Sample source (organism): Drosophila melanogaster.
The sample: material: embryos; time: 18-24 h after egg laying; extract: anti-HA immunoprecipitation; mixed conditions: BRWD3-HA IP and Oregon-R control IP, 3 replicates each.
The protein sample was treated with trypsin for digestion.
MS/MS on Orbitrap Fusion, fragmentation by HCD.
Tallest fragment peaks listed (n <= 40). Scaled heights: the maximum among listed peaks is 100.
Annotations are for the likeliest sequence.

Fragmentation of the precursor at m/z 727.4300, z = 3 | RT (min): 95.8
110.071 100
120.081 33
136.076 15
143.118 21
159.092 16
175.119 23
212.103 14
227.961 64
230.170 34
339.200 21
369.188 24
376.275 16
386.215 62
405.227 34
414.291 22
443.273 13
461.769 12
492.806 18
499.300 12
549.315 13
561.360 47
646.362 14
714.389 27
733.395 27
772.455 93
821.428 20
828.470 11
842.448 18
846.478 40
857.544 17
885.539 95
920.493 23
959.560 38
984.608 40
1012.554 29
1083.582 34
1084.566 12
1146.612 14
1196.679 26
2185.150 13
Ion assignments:
y1 175.119
y3 386.215
y4 499.300
y6 714.389
y7 842.448
y9 1012.554
y10 1083.582
y11 1196.679
b2 414.291
b3 561.360
b6 772.455
b7 885.539
b8 984.608
y3-NH3 369.188
a7 857.544
int PN 212.103
int QIP 339.200
Imm-F 120.081
whole tag 230.170
Best candidate: [+229.1629]-ALFPGGLVLAGLQSQIPNR (99%)
Modified residues: a TMT 6/10/11-plex tag on the N-terminus
Formula: C97[13C]4H167N26[15N]O26
Error: +0.1 ppm
Bond coverage: 12 of 18
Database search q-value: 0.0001
Protein: Female sterile (1) M3 (fs(1)M3, Q9W451)
Residues: 1454-1472
Observed mass: 2179.268 Da